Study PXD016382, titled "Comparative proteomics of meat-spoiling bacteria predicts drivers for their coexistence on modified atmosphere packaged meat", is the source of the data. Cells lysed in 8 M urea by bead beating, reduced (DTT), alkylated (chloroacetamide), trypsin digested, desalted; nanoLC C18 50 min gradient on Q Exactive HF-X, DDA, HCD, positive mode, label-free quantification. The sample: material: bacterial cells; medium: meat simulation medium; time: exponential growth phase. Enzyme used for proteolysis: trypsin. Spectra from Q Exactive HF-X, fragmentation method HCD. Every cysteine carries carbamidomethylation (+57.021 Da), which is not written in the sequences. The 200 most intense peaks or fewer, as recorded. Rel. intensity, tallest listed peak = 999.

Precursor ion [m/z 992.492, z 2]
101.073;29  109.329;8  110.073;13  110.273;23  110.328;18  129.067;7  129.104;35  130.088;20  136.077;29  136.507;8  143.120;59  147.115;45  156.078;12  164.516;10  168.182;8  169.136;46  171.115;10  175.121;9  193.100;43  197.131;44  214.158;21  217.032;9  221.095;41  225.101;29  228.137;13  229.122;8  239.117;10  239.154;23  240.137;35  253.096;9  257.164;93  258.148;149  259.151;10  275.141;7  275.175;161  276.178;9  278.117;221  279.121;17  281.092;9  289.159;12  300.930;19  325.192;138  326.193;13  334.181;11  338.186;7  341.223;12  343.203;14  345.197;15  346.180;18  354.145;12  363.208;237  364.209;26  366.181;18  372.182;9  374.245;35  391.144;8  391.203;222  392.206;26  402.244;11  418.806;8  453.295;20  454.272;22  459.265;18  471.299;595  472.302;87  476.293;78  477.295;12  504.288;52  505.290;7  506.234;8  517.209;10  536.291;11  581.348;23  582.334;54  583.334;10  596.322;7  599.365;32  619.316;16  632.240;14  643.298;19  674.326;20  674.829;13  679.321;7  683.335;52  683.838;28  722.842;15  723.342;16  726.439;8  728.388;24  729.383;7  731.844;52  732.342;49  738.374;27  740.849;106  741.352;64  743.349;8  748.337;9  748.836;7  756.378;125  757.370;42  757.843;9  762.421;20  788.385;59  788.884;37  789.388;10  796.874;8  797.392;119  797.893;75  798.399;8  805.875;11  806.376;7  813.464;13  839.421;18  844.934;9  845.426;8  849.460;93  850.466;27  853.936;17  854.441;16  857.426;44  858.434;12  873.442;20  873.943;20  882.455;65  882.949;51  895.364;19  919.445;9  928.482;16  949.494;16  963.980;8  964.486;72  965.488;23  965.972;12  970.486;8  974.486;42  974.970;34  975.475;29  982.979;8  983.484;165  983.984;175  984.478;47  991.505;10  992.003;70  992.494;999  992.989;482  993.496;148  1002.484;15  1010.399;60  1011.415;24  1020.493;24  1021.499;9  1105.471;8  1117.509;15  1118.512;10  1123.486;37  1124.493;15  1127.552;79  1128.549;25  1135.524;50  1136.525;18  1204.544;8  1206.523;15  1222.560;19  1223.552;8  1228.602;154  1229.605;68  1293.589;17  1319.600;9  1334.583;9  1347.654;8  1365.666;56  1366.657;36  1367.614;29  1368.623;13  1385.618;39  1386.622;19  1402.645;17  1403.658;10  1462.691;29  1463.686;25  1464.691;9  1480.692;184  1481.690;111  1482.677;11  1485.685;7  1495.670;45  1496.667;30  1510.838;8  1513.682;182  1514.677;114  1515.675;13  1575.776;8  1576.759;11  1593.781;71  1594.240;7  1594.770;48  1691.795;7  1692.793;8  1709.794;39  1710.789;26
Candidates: {"GYGIIN(deam)HTYDSYQPVQK": "99%"}
Formula: C90H130N22O29
Explained intensity: 87%
Cleavages seen: 16 of 16
Order taken from the database: none
Labelled peaks:
- y1 +K, 147.115
- y2 +Q, 275.175
- y3 +V, 374.245
- y4 +P, 471.299
- y5 +Q, 599.365
- y6 +Y, 762.421
- y7 +S, 849.460
- y8 +D, 964.486
- y9 +Y, 1127.552
- y10 +T, 1228.602
- y11 +H, 1365.666
- y11 2+, 683.335
- y12 +N(deam), 1480.692
- y12 2+, 740.849
- y13 +I, 1593.781
- y13 2+, 797.392
- y14 2+ +I, 853.936
- y15 2+ +G, 882.455
- y16 2+ +Y, 963.980
- b2 +GY, 221.095
- b3 +G, 278.117
- b4 +I, 391.203
- b5 +I, 504.288
- b6 +N(deam), 619.316
- b7 +H, 756.378
- b8 +T, 857.426
- b9 +Y, 1020.493
- b10 +D, 1135.524
- b11 +S, 1222.560
- b12 +Y, 1385.618
- b13 +Q, 1513.682
- b14 2+ +P, 805.875
- b15 +V, 1709.794
- y1-H2O, 129.104
- y1-NH3, 130.088
- y2-H2O, 257.164
- y2-NH3, 258.148
- y4-NH3, 454.272
- y5-NH3, 582.334
- y11-H2O, 1347.654
- y11-H2O 2+, 674.326
- y12-H2O, 1462.691
- y12-H2O 2+, 731.844
- y13-H2O, 1575.776
- y13-NH3, 1576.759
- y13-H2O 2+, 788.385
- y14-H2O 2+, 844.934
- y15-H2O 2+, 873.442
- b7-H2O, 738.374
- b8-H2O, 839.421
- b9-H2O, 1002.484
- b10-H2O, 1117.509
- b11-H2O, 1204.544
- b12-H2O, 1367.614
- b13-H2O, 1495.670
- b13-H2O 2+, 748.337
- b15-H2O, 1691.795
- a2, 193.100
- a4, 363.208
- a5, 476.293
- a7, 728.388
- a13, 1485.685
- precursor-H2O 2+, 983.484
- precursor 2+, 992.494
- int(GI-CO), 143.120
- int(PV-CO), 169.136
- int(GI), 171.115
- int(PV), 197.131
- int(N(deam)H-CO), 225.101
- int(VQ), 228.137
- int(IN(deam)), 229.122
- int(HT), 239.117
- int(N(deam)H), 253.096
- int(QPV), 325.192
- int(YGI), 334.181
- int(N(deam)HT), 354.145
- int(IN(deam)H), 366.181
- int(N(deam)HTY), 517.209
- Q immonium, 101.073
- H immonium, 110.073
- Y immonium, 136.077
- y2-NH3 13C, 259.151
- y2 13C, 276.178
- b3 13C, 279.121
- int(QPV) 13C, 326.193
- a4 13C, 364.209
- b4 13C, 392.206
- y4 13C, 472.302
- a5 13C, 477.295
- b5 13C, 505.290
- y5-NH3 13C, 583.334
- y11-H2O 2+ 13C, 674.829
- y11 2+ 13C, 683.838
- y12-H2O 2+ 13C, 732.342
- y12 2+ 13C, 741.352
- b13-H2O 2+ 13C, 748.836
- y13-H2O 2+ 13C, 788.884
- y13-H2O 2+ 13C2, 789.388
- y13 2+ 13C, 797.893
- y13 2+ 13C2, 798.399
- b14 2+ 13C, 806.376
- y7 13C, 850.466
- y14 2+ 13C, 854.441
- b8 13C, 858.434
- y15-H2O 2+ 13C, 873.943
- y15 2+ 13C, 882.949
- y8 13C, 965.488
- precursor-H2O 2+ 13C, 983.984
- precursor-H2O 2+ 13C2, 984.478
- precursor 2+ 13C, 992.989
- precursor 2+ 13C2, 993.496
- b9 13C, 1021.499
- b10-H2O 13C, 1118.512
- y9 13C, 1128.549
- b10 13C, 1136.525
- b11 13C, 1223.552
- y10 13C, 1229.605
- b12-H2O 13C, 1368.623
- b12 13C, 1386.622
- y12-H2O 13C, 1463.686
- y12-H2O 13C2, 1464.691
- y12 13C, 1481.690
- b13-H2O 13C, 1496.667
- b13 13C, 1514.677
- b13 13C2, 1515.675
- b15-H2O 13C, 1692.793
- b15 13C, 1710.789